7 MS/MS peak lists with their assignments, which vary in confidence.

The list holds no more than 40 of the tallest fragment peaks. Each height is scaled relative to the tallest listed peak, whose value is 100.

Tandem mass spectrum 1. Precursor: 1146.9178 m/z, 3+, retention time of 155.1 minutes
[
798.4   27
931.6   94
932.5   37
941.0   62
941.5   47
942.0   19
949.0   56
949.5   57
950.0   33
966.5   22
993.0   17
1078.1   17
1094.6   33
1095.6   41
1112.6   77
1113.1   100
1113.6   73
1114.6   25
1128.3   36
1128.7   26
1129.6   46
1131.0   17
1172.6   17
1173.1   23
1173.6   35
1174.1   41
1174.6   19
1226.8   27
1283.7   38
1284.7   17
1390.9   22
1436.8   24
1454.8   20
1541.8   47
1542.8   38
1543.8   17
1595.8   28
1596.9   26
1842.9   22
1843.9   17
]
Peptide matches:
* [iTRAQ8plex]-VGNVEYFGLGNSPGFPLQYYPYYGK[iTRAQ8plex] via the M+1 peak	uncertain
* [iTRAQ8plex]-VGNVEYFGLGNSPGFPLQ[Deamidated]YYPYYGK[iTRAQ8plex]	outside chance
* [iTRAQ8plex]-VGNVEYFGLGN[Deamidated]SPGFPLQYYPYYGK[iTRAQ8plex]	outside chance
* [iTRAQ8plex]-VGN[Deamidated]VEYFGLGNSPGFPLQYYPYYGK[iTRAQ8plex]	outside chance
Annotated peaks, assuming the first: 931.6 is y5, 949.0 is y13 2+, 1541.8 is b12, 1095.6 is b7-H2O, 1283.7 is b9, 1542.8 is b12 13C, 932.5 is y5 13C, 1094.6 is y6, 1595.8 is y10, 798.4 is y10 2+, 1596.9 is y10 13C, 1436.8 is b11-H2O, 966.5 is b6, 1842.9 is b15, 1454.8 is b11, 1284.7 is b9 13C, 1078.1 is y16 2+, 1172.6 is b19 2+, 1843.9 is b15 13C

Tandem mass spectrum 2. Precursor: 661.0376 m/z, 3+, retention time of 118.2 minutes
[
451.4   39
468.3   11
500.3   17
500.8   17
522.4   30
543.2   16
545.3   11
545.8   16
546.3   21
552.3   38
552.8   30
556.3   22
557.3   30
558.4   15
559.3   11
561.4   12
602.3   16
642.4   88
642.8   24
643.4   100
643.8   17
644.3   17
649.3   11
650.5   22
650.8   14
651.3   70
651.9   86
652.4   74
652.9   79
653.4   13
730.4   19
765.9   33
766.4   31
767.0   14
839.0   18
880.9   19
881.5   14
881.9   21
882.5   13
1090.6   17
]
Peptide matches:
* [iTRAQ8plex]-LN[Deamidated]DLEEALQQAK[iTRAQ8plex]	favoured
Annotated peaks: 451.4 is y1, 765.9 is b11 2+, 522.4 is y2, 650.5 is y3, 730.4 is b10 2+, 1090.6 is b7, 545.8 is b7 2+

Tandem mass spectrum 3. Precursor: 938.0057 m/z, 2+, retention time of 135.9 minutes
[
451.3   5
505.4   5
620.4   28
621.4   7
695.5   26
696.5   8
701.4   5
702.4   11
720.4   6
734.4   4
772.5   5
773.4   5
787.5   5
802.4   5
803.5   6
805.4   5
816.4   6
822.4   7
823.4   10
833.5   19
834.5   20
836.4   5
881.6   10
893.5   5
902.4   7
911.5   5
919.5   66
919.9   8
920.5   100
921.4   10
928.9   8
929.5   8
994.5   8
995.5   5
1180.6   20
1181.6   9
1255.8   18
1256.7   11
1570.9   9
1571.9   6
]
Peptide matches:
* [iTRAQ8plex]-EAN[Deamidated]NFLWPFK[iTRAQ8plex]	probable
Theoretical neutral mass: 1874.0188 Da
Error: -11.7 ppm
Annotated peaks: 620.4 is b3, 695.5 is y3, 1180.6 is b7, 1255.8 is y7, 1256.7 is y7 13C, 881.6 is y4, 1181.6 is b7 13C, 994.5 is b6, 696.5 is y3 13C, 621.4 is b3 13C, 451.3 is y1, 505.4 is b2, 995.5 is b6 13C, 734.4 is b4

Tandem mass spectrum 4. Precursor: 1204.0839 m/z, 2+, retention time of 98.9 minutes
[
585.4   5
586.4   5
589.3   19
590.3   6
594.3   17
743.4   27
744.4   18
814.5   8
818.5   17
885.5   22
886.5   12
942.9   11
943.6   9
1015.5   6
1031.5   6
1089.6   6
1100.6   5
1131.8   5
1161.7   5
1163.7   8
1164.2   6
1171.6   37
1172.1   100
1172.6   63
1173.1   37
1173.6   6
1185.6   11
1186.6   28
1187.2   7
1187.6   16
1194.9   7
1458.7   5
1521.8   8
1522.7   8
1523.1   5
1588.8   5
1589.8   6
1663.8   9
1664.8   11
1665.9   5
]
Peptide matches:
* [iTRAQ8plex]-GQVGGDVN[Deamidated]VEM[Oxidation]DAAPGVDLSR	outside chance
* [iTRAQ8plex]-GQVGGDVNVEM[Oxidation]DAAPGVDLSR via the M+1 peak	outside chance
* [iTRAQ8plex]-GQ[Deamidated]VGGDVNVEM[Oxidation]DAAPGVDLSR	outside chance
Annotated peaks, assuming the first: 743.4 is y7, 885.5 is y9, 589.3 is y5 or b3, 818.5 is b6, 886.5 is y9 13C, 1664.8 is b14, 814.5 is y8, 1589.8 is y15, 1015.5 is b8-NH3, 1665.9 is b14 13C, 1131.8 is b9

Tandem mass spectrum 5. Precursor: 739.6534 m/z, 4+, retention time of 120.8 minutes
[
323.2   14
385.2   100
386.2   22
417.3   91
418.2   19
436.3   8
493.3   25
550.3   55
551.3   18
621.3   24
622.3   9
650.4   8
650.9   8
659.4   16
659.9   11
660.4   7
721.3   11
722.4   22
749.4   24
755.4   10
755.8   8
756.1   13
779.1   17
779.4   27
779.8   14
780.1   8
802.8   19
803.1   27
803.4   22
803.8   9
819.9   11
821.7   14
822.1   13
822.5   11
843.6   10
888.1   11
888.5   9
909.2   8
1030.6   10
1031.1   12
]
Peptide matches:
* SLVGLGGTK[iTRAQ8plex]SISISVAGGGGGFGAAGGFGGR	probable
Theoretical neutral mass: 2954.5881 Da
Error: -1.2 ppm
Annotated peaks: 550.3 is y6, 803.1 is b14 2+, 493.3 is y5, 749.4 is y9, 621.3 is y7, 551.3 is y6 13C, 659.4 is b11 2+, 1031.1 is b21 2+, 888.1 is b16 2+, 819.9 is y20 2+, 843.6 is b15-H2O 2+, 622.3 is y7 13C, 436.3 is y4

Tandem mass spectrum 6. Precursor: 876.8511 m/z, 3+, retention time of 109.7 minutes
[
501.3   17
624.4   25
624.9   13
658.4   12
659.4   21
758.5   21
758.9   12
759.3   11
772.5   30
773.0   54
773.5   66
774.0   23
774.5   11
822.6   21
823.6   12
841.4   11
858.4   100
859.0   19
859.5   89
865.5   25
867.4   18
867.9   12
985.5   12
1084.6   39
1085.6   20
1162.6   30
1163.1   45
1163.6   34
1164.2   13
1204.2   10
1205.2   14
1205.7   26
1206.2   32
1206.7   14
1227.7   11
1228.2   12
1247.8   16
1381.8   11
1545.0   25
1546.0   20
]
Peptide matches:
* K[iTRAQ8plex]AGNFYVPAEPK[iTRAQ8plex]LAFVIR	favoured
* [iTRAQ8plex]-KAGNFYVPAEPK[iTRAQ8plex]LAFVIR	outside chance
The fragments leave the site open.
Annotated peaks, assuming the first: 773.0 is y11 2+, 1084.6 is b7, 1163.6 is b8-H2O, 1162.6 is b16-NH3 2+ or b16-H2O 2+, 1545.0 is y11, 624.4 is y8 2+, 822.6 is y12 2+ or b5, 1085.6 is b7 13C, 1546.0 is y11 13C, 1247.8 is y8, 658.4 is b4-NH3, 985.5 is b6, 1381.8 is b10, 1227.7 is b17 2+

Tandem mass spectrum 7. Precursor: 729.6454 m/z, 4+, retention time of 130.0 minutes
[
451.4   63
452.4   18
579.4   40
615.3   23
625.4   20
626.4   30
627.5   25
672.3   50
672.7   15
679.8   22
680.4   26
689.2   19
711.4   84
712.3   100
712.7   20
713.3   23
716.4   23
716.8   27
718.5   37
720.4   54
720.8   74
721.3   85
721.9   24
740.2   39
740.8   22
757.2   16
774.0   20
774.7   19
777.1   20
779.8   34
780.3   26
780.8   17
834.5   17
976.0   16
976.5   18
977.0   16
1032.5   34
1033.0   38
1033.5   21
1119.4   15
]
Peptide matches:
* VIHDNFGIVEGLM[Oxidation]TTVHAITATQK[iTRAQ8plex]	probable
Theoretical neutral mass: 2914.5529 Da
Error: -0.2 ppm
Annotated peaks: 721.3 is b13 2+, 451.4 is y1, 579.4 is y2, 1033.0 is b19 2+, 779.8 is y19 3+ or b22 3+, 680.4 is y3, 452.4 is y1 13C, 834.5 is y5-H2O, 976.0 is b18 2+

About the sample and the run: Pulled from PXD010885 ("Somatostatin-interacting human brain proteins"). The biological material was derived from Homo sapiens. Streptavidin bead capture with biotinylated SST baits, acidic elution, TCEP reduction, 4-vinylpyridine alkylation, trypsin digestion, iTRAQ 8-plex labelling, pooled; C18 or high pH fractionation; nanoLC C18 on Orbitrap Fusion, SPS-MS3 (CID MS2, HCD MS3). Sample conditions: material: brain frontal lobe extract; clinical group: non-dementia postmortem; extract: streptavidin affinity capture eluate with biotinylated somatostatin peptide baits; mixed baits: SST28, SST14, SST14Δ7–10 control. Protein cleavage by trypsin. Recorded with CID fragmentation (instrument: Orbitrap Fusion ETD). Low-resolution MS/MS; allow 0.5 m/z on fragment masses.